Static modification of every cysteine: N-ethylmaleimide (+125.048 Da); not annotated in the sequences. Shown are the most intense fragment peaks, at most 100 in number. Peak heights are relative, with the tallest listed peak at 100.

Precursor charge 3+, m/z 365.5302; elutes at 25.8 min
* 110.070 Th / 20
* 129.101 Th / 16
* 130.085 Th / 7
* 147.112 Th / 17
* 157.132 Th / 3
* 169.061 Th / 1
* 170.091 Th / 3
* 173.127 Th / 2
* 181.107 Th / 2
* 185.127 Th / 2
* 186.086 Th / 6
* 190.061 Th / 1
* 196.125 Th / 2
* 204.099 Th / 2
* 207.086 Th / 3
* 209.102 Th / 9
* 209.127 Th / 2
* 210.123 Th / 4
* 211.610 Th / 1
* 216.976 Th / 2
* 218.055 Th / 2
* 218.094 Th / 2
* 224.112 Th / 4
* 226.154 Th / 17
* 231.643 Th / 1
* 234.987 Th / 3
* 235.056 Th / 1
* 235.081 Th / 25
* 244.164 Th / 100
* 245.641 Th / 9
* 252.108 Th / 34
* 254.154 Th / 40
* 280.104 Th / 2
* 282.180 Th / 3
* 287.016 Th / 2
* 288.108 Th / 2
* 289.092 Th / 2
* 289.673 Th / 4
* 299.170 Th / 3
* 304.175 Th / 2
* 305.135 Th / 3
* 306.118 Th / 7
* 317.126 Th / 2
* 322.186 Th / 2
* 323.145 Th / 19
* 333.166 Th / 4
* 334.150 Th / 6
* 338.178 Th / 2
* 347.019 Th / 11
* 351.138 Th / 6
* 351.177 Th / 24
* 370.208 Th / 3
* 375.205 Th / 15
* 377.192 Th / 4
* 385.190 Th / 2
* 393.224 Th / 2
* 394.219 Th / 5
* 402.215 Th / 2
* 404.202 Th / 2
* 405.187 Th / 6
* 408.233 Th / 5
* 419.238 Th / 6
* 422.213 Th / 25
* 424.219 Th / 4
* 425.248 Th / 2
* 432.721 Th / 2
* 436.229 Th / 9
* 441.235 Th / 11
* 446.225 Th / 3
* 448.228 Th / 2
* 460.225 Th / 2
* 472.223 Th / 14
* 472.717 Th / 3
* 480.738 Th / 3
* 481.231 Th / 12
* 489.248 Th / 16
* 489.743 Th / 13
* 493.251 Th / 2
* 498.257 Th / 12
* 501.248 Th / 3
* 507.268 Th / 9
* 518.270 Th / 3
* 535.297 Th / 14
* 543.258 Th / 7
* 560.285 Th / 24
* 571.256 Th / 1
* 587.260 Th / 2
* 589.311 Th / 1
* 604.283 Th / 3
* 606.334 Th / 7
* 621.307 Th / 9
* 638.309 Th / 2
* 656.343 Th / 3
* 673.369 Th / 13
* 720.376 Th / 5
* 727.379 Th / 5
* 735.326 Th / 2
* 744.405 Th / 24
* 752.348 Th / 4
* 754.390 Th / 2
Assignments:
147.112,y1
244.164,y2
375.205,y3
489.248,y4
560.285,y5
673.369,y6
744.405,y7
441.235,y8^2+
498.257,y9^2+
351.177,b3
422.213,b4
211.610,b4^2+
535.297,b5
606.334,b6
720.376,b7
129.101,y1-H2O
130.085,y1-NH3
226.154,y2-H2O
472.223,y4-NH3
543.258,y5-NH3
656.343,y6-NH3
727.379,y7-NH3
432.721,y8-NH3^2+
489.743,y9-NH3^2+
333.166,b3-H2O
334.150,b3-NH3
404.202,b4-H2O
405.187,b4-NH3
518.270,b5-NH3
589.311,b6-NH3
394.219,a4
157.132,int. AL-CO
181.107,int. HA-CO
185.127,int. AL
186.086,int. AN
209.102,int. HA
224.112,int. NH-CO
252.108,int. NH
299.170,int. LAN
317.126,int. ANM
322.186,int. HAL
323.145,int. NHA
370.208,int. ALAN
393.224,int. HALA
436.229,int. NHAL
110.070,imm(H)
ID: VNHALANMPK
Assignment confidence: 99%
Formula: C47H79N15O13S | Explained intensity: 69% | Bond coverage: 9 of 9 | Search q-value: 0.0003 | Measured neutral mass: 1093.569 Da

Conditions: Species in the dataset: Yarrowia lipolytica and Rhodotorula toruloides. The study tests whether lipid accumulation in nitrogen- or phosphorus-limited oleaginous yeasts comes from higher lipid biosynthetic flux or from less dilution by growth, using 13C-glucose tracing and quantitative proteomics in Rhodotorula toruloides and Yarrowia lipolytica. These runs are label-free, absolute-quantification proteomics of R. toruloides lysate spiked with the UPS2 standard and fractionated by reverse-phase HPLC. Recorded for this sample: strain: IFO0880; material: cells; method: label-free data-dependent acquisition, Orbitrap Fusion Lumos. Enzyme used for proteolysis: trypsin. Method used for fragmentation: HCD.